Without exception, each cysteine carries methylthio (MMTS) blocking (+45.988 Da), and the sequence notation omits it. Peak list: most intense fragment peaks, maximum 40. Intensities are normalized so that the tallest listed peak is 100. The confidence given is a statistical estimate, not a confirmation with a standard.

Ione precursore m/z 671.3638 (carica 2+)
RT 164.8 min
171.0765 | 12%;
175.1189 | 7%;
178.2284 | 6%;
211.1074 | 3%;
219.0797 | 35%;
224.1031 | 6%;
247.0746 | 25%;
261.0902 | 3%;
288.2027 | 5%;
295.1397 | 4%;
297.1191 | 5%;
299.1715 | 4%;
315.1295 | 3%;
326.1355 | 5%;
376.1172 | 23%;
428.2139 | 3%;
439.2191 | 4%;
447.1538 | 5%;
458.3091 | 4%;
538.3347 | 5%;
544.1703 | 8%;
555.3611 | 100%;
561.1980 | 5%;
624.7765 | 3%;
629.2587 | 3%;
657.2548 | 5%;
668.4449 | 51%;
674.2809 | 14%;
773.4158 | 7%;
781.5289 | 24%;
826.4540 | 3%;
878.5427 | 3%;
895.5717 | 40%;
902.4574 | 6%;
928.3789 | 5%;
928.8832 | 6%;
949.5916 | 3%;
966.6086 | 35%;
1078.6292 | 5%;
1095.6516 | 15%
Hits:
- DMEANLLPGLLR (confidence 0.99)
Calculated monoisotopic mass: 1340.7122 Da
Mass error: +0.6 ppm
Explained intensity: 85%
Protein match: Origin recognition complex subunit 5 (Orc5, Q9WUV0)
Residues: 132-143
Taxon: Mus musculus
Measured neutral mass: 1340.713 Da
Interpreted peaks:
171.0765 | 12% <?>;
175.1189 | 7% <y1>;
178.2284 | 6% <?>;
211.1074 | 3% <?>;
219.0797 | 35% <a2>;
224.1031 | 6% <?>;
247.0746 | 25% <b2>;
261.0902 | 3% <internal ME>;
288.2027 | 5% <y2>;
295.1397 | 4% <?>;
297.1191 | 5% <internal EAN-H2O>;
299.1715 | 4% <internal ANL>;
315.1295 | 3% <internal EAN>;
326.1355 | 5% <?>;
376.1172 | 23% <b3>;
428.2139 | 3% <internal EANL>;
439.2191 | 4% <?>;
447.1538 | 5% <b4>;
458.3091 | 4% <y4>;
538.3347 | 5% <y5-NH3>;
544.1703 | 8% <b5-NH3>;
555.3611 | 100% <y5>;
561.1980 | 5% <b5>;
624.7765 | 3% <?>;
629.2587 | 3% <?>;
657.2548 | 5% <b6-NH3>;
668.4449 | 51% <y6>;
674.2809 | 14% <b6>;
773.4158 | 7% <?>;
781.5289 | 24% <y7>;
826.4540 | 3% <?>;
878.5427 | 3% <y8-NH3>;
895.5717 | 40% <y8>;
902.4574 | 6% <?>;
928.3789 | 5% <?>;
928.8832 | 6% <?>;
949.5916 | 3% <?>;
966.6086 | 35% <y9>;
1078.6292 | 5% <y10-NH3>;
1095.6516 | 15% <y10>

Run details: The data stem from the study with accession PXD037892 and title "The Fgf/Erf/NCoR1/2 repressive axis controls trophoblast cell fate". This sample is of Mus musculus origin. Conditions of this sample: strain: TSGFP trophoblast stem cell line; material: trophoblast stem cells; genotype: Tbl1x-3xFlag overexpression; treatment: PD0325901; dose: 3 µM; extract: anti-FLAG co-immunoprecipitation of nuclear extract, on-bead digest; method: Orbitrap Fusion Lumos. The proteins had been digested by trypsin. Acquired with HCD fragmentation.